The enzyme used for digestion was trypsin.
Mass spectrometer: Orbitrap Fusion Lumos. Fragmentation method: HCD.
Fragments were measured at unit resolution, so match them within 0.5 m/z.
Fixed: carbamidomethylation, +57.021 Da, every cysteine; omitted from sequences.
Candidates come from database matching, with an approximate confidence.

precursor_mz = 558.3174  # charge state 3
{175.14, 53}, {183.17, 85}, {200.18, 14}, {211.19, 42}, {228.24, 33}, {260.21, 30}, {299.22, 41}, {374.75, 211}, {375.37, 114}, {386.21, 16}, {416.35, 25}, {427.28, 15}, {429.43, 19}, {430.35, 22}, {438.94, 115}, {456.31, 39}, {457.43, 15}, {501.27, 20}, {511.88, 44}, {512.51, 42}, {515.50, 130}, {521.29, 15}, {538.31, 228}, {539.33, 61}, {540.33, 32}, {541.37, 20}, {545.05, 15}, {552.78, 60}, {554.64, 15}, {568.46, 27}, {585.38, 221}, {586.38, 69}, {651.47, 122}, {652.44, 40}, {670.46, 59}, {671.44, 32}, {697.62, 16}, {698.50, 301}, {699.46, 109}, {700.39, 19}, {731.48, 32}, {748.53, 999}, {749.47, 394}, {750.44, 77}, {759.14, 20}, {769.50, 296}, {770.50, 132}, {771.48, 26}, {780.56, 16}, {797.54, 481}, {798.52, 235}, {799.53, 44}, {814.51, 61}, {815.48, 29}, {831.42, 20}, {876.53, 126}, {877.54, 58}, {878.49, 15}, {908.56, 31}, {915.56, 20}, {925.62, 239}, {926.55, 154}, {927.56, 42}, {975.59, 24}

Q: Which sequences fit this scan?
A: RLGEELVKPIYAER
Match confidence: 99%

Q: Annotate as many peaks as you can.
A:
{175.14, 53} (y1), {183.17, 85} (none), {200.18, 14} (none), {211.19, 42} (none), {228.24, 33} (none), {260.21, 30} (none), {299.22, 41} (a3), {374.75, 211} (y6^2), {375.37, 114} (y3), {386.21, 16} (none), {416.35, 25} (none), {427.28, 15} (none), {429.43, 19} (none), {430.35, 22} (none), {438.94, 115} (y7^2), {456.31, 39} (b4), {457.43, 15} (b4 iso1), {501.27, 20} (none), {511.88, 44} (b9^2), {512.51, 42} (none), {515.50, 130} (none), {521.29, 15} (none), {538.31, 228} (y4), {539.33, 61} (y4 iso1), {540.33, 32} (none), {541.37, 20} (none), {545.05, 15} (none), {552.78, 60} (none), {554.64, 15} (none), {568.46, 27} (none), {585.38, 221} (b5), {586.38, 69} (b5 iso1), {651.47, 122} (y5), {652.44, 40} (y5 iso1), {670.46, 59} (a6), {671.44, 32} (none), {697.62, 16} (none), {698.50, 301} (b6), {699.46, 109} (b6 iso1), {700.39, 19} (none), {731.48, 32} (y6-NH3), {748.53, 999} (y6), {749.47, 394} (y6 iso1), {750.44, 77} (none), {759.14, 20} (none), {769.50, 296} (a7), {770.50, 132} (none), {771.48, 26} (none), {780.56, 16} (none), {797.54, 481} (b7), {798.52, 235} (b7 iso1), {799.53, 44} (none), {814.51, 61} (none), {815.48, 29} (none), {831.42, 20} (none), {876.53, 126} (y7), {877.54, 58} (y7 iso1), {878.49, 15} (none), {908.56, 31} (b8-NH3), {915.56, 20} (none), {925.62, 239} (b8), {926.55, 154} (b8 iso1), {927.56, 42} (none), {975.59, 24} (y8)

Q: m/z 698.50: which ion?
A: m/z 698.50 represents b6, namely the first 6 residues (RLGEEL), charge 1+.

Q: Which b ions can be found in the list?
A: b4, b5, b6, b7, b8 and b9.

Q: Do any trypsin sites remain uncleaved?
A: 1: after R1.

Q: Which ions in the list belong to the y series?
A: y1, y3, y4, y5, y6, y7 and y8.